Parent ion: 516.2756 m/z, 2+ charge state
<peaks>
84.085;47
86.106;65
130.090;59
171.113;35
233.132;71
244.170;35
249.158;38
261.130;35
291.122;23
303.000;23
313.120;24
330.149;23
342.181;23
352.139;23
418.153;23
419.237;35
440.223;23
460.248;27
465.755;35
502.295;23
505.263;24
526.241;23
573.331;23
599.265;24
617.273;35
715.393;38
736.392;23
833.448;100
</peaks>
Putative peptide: TPPYLQNAK
Reliability: 99%
Modified residues: none; Theoretical neutral mass: 1030.5447 Da; Precursor mass error: -7.8 ppm; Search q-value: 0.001; Neutral mass: 1030.537 Da; Residues the ladder does not order: Q6-K9
Assignments:
a(2): 171.11
y(4): 460.25
y(8)++: 465.76
y(5): 573.33
y(6): 736.39
y(7): 833.45

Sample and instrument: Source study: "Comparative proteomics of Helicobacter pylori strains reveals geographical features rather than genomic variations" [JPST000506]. Sample conditions: organism: Helicobacter pylori. Enzyme used for proteolysis: trypsin.